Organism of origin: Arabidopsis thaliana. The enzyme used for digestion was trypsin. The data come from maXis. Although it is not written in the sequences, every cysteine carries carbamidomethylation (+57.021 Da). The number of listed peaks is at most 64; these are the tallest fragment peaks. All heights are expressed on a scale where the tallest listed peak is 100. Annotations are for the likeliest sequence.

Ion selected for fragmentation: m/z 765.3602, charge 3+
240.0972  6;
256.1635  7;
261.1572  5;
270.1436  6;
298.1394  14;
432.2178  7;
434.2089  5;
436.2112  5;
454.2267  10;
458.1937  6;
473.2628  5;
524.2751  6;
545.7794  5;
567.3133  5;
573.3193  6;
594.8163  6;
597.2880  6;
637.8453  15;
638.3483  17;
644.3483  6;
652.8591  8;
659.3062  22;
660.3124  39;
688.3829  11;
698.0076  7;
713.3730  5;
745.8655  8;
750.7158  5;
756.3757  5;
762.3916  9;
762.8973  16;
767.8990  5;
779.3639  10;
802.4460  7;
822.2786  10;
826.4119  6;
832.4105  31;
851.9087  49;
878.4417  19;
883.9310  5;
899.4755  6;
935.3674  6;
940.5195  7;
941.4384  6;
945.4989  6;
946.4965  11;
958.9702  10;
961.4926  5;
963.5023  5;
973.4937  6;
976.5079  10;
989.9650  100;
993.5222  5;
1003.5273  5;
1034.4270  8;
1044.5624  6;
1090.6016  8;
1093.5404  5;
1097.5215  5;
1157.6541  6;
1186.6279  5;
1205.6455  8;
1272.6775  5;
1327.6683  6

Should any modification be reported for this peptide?
The answer is no.

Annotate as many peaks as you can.
298.1394 is b3-H2O+; 644.3483 is y6+; 660.3124 is y18+++; 698.0076 is y19+++; 826.4119 is y15++; 832.4105 is y8+; 883.9310 is y16++; 941.4384 is y17++; 945.4989 is y9+; 989.9650 is y18++; 1044.5624 is y10+; 1157.6541 is y11+; 1272.6775 is y12+

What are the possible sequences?
DSLPDDESYDLVIGMHFGVGK, 99%